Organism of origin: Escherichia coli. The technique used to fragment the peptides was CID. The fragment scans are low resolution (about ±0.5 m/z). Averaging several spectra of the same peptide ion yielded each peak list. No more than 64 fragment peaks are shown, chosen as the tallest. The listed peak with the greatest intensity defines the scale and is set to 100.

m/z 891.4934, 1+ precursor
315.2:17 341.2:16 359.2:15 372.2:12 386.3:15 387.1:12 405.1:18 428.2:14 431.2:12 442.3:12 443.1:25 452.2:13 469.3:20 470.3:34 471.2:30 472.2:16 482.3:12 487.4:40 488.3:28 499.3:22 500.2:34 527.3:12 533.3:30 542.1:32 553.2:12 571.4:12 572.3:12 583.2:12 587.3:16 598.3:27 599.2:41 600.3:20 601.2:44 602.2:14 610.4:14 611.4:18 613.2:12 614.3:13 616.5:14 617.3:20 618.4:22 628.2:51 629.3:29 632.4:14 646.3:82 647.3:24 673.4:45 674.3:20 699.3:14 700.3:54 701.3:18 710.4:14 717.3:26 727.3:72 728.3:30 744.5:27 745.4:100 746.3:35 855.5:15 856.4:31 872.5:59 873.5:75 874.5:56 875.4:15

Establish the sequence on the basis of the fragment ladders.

The precursor ion (m/z 891.4934, charge 1+) has a neutral mass of 890.486 Da.

y series, read from the C-terminus, beginning at water plus a proton (19.018):
y ion 359.2: +340.2 = an unassigned stretch
y ion 487.4: +128.2 = K/Q
y ion 673.4: +186.0 = a gap that could be W, or A + D, or E + G, or S + V
y ion 744.5: +71.1 = A
Between the last y ion and the whole peptide (MH+): 147.0 = F

b fragments, read from the N-terminus, starting with one proton (1.007):
b ion 533.3: +532.3 = an unassigned stretch
b ion 646.3: +113.0 = L/I
b ion 745.4: +99.1 = V
From the final b ion to the full peptide (MH+, water subtracted): 128.1 = K/Q

These steps get as far as FA<186.0>(K/Q)LV(K/Q), leaving the gaps open. L stands for leucine or isoleucine, which have the same mass.

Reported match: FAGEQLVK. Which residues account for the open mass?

186.0 = GE (calculated 186.064)
The peptide's calculated mass is 890.486 Da.

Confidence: very high
Matched peaks:
m/z 359.2: y3+
m/z 470.3: y4-NH3+
m/z 487.4: y4+
m/z 533.3: b5+
m/z 618.4: a6+
m/z 628.2: b6-H2O+
m/z 646.3: b6+
m/z 647.3: b6+ 13C
m/z 673.4: y6+
m/z 674.3: y6+ 13C
m/z 744.5: y7+
m/z 745.4: b7+
m/z 746.3: b7+ 13C
m/z 873.5: prec-H2O+